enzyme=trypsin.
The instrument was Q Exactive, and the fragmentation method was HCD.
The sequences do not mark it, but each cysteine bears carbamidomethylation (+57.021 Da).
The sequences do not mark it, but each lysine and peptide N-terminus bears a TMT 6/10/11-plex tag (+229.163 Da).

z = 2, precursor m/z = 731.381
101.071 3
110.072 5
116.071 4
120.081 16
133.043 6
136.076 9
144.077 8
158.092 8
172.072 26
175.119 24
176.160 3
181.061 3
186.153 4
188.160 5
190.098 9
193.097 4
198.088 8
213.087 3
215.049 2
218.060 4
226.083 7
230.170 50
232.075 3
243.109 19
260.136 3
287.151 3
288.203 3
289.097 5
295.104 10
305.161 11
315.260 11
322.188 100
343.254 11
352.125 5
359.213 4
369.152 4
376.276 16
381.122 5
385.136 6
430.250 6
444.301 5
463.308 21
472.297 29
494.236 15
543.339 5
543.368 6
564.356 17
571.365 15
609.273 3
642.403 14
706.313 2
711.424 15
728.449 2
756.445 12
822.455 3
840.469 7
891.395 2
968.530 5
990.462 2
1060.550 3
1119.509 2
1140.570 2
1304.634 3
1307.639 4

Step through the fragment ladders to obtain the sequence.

The precursor ion at m/z 731.381 carries charge 2+, so its neutral mass is 1460.747 Da.

y series, read from the C-terminus, starting from water plus a proton (19.018):
y1 175.119: +156.101 = R
y2 322.188: +147.069 = F
y4 494.236: +172.048 = a gap that may be D + G (this step gives no order)
y6 706.313: +212.077 = a gap that may be D + P (this step gives no order)
y8 891.395: +185.082 = a gap that may be A + N, or G + Q (this step gives no order)
y9 990.462: +99.067 = V
y10 1119.509: +129.047 = E
Interval from the last y ion to the full peptide (MH+): 342.25 = L/I with the terminal +229.16

Start at 1.007 (a proton) and follow the b series from the N-terminus:
b1 343.254: +342.247 = L/I with the terminal +229.16
b2 472.297: +129.043 = E
b3 571.365: +99.068 = V
b4 642.403: +71.038 = A
b5 756.445: +114.042 = N
b7 968.530: +212.085 = a gap that may be D + P (this step gives no order)
b9 1140.570: +172.040 = a gap that may be D + G (this step gives no order)
What remains between the final b ion and the whole peptide (MH+, less water)? 303.17 = a gap that may be F + R (this step gives no order)

Together the steps give LEVAN<212.085><172.040>FR, with each open stretch written as its mass. Mass does not tell L from I, so L stands for either.

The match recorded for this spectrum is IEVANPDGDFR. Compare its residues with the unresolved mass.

- PD: calculated 212.080, observed 212.085
- GD: calculated 172.048, observed 172.040
The peptide's calculated mass is 1460.746 Da.

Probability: 0.99
Fragment assignments: y1 (175.119), y2 (322.188), y4 (494.236), y6 (706.313), y8 (891.395), y9 (990.462), y10 (1119.509), b1 (343.254), b2 (472.297), b3 (571.365), b4 (642.403), b5 (756.445), b7 (968.530), b9 (1140.570), y1-NH3 (158.092), y2-NH3 (305.161), a1 (315.260), a2 (444.301), a3 (543.368), a5 (728.449), int PD (213.087), int PDGD (385.136), immonium F (120.081), whole tag (230.170)